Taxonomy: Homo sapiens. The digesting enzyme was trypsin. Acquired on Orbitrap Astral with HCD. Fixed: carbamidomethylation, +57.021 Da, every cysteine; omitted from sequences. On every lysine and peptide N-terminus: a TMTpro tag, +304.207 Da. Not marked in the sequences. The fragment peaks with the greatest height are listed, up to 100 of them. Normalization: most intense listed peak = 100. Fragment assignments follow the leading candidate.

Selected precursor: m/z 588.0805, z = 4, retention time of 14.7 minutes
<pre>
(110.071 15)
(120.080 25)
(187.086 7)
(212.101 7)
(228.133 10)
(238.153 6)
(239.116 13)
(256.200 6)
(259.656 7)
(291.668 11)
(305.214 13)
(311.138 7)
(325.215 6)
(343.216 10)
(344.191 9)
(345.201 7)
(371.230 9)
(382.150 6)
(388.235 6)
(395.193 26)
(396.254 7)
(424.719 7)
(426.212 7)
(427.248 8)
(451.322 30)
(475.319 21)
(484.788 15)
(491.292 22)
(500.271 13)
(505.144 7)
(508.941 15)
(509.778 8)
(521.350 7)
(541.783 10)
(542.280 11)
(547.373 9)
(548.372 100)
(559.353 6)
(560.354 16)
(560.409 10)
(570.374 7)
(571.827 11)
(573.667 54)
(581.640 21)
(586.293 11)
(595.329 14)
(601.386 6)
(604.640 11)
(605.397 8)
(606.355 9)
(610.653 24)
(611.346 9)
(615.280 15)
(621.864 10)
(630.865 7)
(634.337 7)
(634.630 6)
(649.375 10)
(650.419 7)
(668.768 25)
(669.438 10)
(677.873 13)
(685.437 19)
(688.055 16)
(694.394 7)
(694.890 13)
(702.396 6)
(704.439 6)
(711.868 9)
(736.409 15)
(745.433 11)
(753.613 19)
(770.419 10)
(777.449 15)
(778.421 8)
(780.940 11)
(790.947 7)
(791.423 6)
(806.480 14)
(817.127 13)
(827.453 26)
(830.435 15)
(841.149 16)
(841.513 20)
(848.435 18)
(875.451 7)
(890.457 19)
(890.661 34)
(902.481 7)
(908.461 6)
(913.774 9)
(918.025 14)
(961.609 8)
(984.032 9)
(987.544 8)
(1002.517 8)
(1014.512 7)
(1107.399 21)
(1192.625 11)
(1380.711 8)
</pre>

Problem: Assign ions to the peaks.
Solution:
y1: 451.322
y2: 548.372
y3: 685.437
y3++: 343.216
y8++: 630.865
y10++: 694.890
b1: 491.292
b3: 791.423
b4: 848.435
y8-H2O++: 621.864
b4-H2O: 830.435
a2: 649.375
int GIG: 228.133
H immonium: 110.071
F immonium: 120.080
whole tag: 305.214

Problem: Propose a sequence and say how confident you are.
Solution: WWNGIGAVLDFTHPK
Posterior probability: 0.99
Other possibilities: none in contention